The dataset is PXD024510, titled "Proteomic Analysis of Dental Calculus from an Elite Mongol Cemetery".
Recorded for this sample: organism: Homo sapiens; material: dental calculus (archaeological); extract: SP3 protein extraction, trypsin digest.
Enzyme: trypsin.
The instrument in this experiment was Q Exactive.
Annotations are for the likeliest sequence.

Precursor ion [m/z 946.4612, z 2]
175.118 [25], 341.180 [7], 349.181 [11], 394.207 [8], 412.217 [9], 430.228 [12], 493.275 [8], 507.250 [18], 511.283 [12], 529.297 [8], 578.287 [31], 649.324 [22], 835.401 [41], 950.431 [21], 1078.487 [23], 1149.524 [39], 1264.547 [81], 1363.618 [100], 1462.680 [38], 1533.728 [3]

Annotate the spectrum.
y1 at 175.118, y3 at 349.181, y5 at 507.250, y6 at 578.287, y7 at 649.324, y8 at 835.401, y9 at 950.431, y10 at 1078.487, y11 at 1149.524, y12 at 1264.547, y13 at 1363.618, y14 at 1462.680, y15 at 1533.728, b5 at 430.228, b6 at 529.297, b4-H2O at 341.180, b5-H2O at 412.217, b6-H2O at 511.283

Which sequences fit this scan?
GLSTAVVDAQDWAAGTSSR
Chance of being right: 0.99
Lower-ranked matches: -

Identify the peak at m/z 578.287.
Peak m/z 578.287 -> y6: the last 6 residues (AGTSSR), charge 1+.

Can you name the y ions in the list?
y1, y3, y5, y6, y7, y8, y9, y10, y11, y12, y13, y14 and y15.

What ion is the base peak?
m/z 1363.618, ion y13, the last 13 residues (VDAQDWAAGTSSR), charge 1+.